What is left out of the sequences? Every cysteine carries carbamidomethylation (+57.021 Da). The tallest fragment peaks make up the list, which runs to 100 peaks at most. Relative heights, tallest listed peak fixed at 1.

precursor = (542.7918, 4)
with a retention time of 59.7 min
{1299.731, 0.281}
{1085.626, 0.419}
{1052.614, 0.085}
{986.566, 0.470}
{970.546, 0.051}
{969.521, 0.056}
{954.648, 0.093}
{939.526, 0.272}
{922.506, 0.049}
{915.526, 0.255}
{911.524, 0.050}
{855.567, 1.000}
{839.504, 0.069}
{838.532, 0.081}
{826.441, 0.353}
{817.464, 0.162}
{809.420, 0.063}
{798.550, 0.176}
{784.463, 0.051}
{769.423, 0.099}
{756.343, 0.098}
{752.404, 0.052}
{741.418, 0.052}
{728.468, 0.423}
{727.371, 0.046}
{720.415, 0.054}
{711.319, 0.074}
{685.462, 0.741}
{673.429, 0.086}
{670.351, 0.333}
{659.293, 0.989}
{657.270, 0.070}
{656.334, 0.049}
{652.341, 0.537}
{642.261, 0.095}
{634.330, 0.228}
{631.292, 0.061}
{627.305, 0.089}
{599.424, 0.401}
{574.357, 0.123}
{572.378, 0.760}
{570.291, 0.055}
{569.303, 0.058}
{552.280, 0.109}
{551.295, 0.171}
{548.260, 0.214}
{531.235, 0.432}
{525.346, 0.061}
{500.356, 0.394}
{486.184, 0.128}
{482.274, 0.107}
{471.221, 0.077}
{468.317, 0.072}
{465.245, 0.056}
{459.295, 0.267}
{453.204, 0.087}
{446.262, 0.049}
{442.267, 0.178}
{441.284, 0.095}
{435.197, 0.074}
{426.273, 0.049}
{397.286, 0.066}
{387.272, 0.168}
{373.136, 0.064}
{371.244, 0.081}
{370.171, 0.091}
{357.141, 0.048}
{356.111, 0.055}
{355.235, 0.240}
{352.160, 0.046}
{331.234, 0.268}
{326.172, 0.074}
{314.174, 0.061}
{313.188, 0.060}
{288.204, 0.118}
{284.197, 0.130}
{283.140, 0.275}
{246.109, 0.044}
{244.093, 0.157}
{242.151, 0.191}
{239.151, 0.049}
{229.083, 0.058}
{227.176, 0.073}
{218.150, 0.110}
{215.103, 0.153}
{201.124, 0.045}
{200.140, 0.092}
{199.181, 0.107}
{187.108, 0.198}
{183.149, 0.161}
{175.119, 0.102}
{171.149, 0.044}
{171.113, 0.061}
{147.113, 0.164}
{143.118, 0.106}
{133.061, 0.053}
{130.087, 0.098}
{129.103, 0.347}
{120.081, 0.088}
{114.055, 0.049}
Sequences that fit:
  VRCDQPIDVVANQVKDALK | 95%
Mods: only the fixed ones
Formula: C92H158N28O30S
Precursor error: -1.8 ppm
Share of listed intensity explained: 26%
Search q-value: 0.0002
Protein: Uridylate kinase (URA6, Q59KZ3)
Protein positions: 257-275
Taxon: Candida albicans
Identified fragments:
129.103	y1-H2O
130.087	y1-NH3
147.113	y1
239.151	b2-NH3
314.174	int. DVV
326.172	int. PID
331.234	y3
446.262	y4
531.235	b4
574.357	y5
659.293	b5
673.429	y6
756.343	b6
784.463	y7-NH3
915.526	y8
986.566	y9
1085.626	y10
1299.731	y12
Likely interfering peptide: KAPGQSTVGLLIQLAK, charge 3, m/z 542.00; its peaks: b2 200.140, y2 218.150, y4 459.295, b5 482.274, b6 569.303, y5 572.378, b7 670.351, y6 685.462, b8 769.423, y7 798.550, b9 826.441, y8 855.567, b10 939.526, b11 1052.614

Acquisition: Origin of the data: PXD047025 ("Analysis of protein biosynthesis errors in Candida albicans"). organism=Candida albicans. Conditions of this sample: strain: T0; genotype: wild type; material: cells; medium: YPD; time: exponential phase (OD 1.0-1.5). Protein cleavage by trypsin. Analysis was carried out on Q Exactive.